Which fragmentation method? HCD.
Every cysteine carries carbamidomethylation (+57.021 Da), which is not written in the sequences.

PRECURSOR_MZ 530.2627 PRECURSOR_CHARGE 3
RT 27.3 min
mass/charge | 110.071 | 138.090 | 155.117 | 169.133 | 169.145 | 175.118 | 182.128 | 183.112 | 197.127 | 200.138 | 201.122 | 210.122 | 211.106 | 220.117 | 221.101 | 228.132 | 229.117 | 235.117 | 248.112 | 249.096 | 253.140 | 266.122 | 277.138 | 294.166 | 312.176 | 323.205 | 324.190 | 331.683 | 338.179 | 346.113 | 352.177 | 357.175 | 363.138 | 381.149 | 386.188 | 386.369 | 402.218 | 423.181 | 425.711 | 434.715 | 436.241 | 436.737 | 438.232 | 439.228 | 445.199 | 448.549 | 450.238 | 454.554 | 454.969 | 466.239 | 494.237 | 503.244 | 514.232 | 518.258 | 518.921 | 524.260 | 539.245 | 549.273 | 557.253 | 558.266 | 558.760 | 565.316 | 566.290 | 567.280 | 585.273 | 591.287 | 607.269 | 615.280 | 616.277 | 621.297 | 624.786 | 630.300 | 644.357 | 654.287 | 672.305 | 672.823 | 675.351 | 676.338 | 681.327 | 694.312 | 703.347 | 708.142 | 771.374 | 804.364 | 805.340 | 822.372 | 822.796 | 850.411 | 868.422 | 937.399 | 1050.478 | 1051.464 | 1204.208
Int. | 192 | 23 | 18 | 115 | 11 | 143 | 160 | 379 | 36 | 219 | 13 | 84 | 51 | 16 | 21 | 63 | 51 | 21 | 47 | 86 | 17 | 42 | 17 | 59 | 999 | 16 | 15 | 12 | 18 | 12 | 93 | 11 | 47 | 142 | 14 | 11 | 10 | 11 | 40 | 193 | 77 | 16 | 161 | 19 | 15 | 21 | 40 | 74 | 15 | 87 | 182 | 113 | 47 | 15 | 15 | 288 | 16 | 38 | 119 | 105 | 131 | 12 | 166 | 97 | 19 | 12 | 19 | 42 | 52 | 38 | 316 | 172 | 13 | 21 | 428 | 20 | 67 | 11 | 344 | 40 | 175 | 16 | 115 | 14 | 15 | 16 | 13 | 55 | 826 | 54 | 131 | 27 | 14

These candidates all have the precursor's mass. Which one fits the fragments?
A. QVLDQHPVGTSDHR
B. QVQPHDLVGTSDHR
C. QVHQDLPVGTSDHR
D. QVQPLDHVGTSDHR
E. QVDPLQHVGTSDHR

Pick A, QVLDQHPVGTSDHR.

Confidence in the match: 99%
Marked peaks:
175.12 → y1
312.18 → y2
514.23 → y4
615.28 → y5
672.31 → y6
771.37 → y7
386.19 → y7^2
868.42 → y8
434.72 → y8^2
503.24 → y9^2
624.79 → y11^2
681.33 → y12^2
454.55 → y12^3
228.13 → b2
294.17 → y2-H2O
654.29 → y6-H2O
850.41 → y8-H2O
425.71 → y8-H2O^2
494.24 → y9-H2O^2
558.27 → y10-H2O^2
558.76 → y10-NH3^2
616.28 → y11-NH3^2
210.12 → b2-H2O
211.11 → b2-NH3
323.21 → b3-H2O
324.19 → b3-NH3
438.23 → b4-H2O
566.29 → b5-H2O
703.35 → b6-H2O
352.18 → b6-H2O^2
450.24 → b8-H2O^2
630.30 → b12-H2O^2
200.14 → a2
524.26 → precursor-H2O^3
169.13 → internal PV-CO
197.13 → internal PV
201.12 → internal LD-CO
229.12 → internal LD
235.12 → internal HP
266.12 → internal QH
357.18 → internal LDQ
381.15 → internal DQH
557.25 → internal PVGTSD
110.07 → Imm-H